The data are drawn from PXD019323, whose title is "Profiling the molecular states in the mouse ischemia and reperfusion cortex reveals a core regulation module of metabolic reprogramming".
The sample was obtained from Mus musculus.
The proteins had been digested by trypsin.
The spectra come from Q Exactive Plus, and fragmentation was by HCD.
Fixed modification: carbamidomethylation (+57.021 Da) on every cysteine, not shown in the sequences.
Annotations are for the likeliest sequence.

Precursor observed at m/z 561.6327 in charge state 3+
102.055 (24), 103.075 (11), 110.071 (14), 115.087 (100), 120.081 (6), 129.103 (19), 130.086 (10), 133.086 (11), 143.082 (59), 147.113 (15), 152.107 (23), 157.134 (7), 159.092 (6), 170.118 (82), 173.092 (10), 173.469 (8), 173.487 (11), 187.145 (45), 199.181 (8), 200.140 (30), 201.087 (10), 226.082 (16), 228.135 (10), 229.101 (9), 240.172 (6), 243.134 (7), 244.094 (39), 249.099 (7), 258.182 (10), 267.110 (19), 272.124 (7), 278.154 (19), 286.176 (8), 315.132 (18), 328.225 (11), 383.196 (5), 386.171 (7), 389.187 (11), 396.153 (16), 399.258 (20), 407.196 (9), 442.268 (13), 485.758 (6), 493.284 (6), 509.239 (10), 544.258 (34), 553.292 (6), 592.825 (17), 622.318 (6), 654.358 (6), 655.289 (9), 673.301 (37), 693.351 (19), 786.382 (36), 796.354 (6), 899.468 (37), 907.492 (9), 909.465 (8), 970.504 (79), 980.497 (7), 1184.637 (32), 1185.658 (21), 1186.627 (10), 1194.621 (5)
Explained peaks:
147.113 y1 +K
278.154 y2 +M
407.196 y3 +E
544.258 y4 +H
673.301 y5 +E
786.382 y6 +I
899.468 y7 +L
970.504 y8 +A
485.758 y8^2
1184.637 y9 +K(hib)
592.825 y9^2
143.082 b2 +AA
272.124 b3 +E
386.171 b4 +N
129.103 y1-H2O
130.086 y1-NH3
389.187 y3-H2O
655.289 y5-H2O
115.087 a2
173.092 internal AE-CO
200.140 internal NI-CO
201.087 internal AE
226.082 internal EN-H2O
228.135 internal NI
243.134 internal IE
244.094 internal EN
249.099 internal EH-H2O
258.182 internal K(hib)A-CO
267.110 internal EH
286.176 internal K(hib)A
315.132 internal AEN
328.225 internal IK(hib)
396.153 internal EHE
399.258 internal IK(hib)A
442.268 internal NIK(hib)
509.239 internal IEHE
102.055 immonium E
110.071 immonium H
First choice: AAENIK(hib)ALIEHEMK, 0.90
Modifications: hydroxyisobutyrylation on K6 | Calculated mass: 1681.8709 Da | Error: +3.2 ppm | Protein: Acyl-protein thioesterase 2 (Lypla2, Q9WTL7) | Protein's organism: Mus musculus | Neutral mass: 1681.876 Da